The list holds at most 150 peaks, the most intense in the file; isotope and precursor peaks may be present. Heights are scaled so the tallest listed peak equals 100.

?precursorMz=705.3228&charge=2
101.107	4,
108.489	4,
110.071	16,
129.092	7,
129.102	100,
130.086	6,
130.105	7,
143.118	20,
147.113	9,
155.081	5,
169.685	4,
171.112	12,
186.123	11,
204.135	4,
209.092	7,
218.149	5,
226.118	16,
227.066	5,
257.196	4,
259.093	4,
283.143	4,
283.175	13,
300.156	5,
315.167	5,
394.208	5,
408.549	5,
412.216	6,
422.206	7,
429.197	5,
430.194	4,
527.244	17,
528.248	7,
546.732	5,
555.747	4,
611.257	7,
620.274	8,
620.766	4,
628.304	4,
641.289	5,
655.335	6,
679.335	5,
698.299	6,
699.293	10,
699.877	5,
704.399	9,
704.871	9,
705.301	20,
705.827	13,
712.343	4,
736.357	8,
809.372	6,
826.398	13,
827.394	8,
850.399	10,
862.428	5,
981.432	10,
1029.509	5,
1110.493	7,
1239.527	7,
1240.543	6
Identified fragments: 147.11 y1; 204.14 y2; 422.21 y4; 679.34 y6; 736.36 y7; 850.40 y8; 981.43 y9; 1110.49 y10; 555.75 y10 2+; 1239.53 y11; 620.27 y11 2+; 171.11 b2; 300.16 b3; 429.20 b4; 430.19 b8 2+; 129.10 y1-H2O; 130.09 y1-NH3; 186.12 y2-H2O; 546.73 y10-H2O 2+; 611.26 y11-H2O 2+; 143.12 a2; 315.17 internal GKE; 101.11 immonium K; 130.11 y1-H2O 13C
Sequences that fit:
- AVEEMNGKEMSGK (0.99)
PTMs: none | Precursor mass error: -1.1 ppm | Protein: Polyadenylate-binding protein (Pabpc4, Q6PHQ9) | Order taken from the database: A1-V2, M10-S11

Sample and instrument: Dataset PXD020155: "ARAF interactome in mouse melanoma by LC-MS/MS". The origin of the sample is Mus musculus. Conditions of this sample: strain: NRAS-mutated mouse melanoma cells; material: cultured melanoma cells; medium: HAM F-12 with 10% fetal bovine serum; extract: anti-ARAF immunoprecipitation, on-bead tryptic digest. The proteins underwent trypsin digestion. Fragmentation: HCD; instrument: Q Exactive HF-X.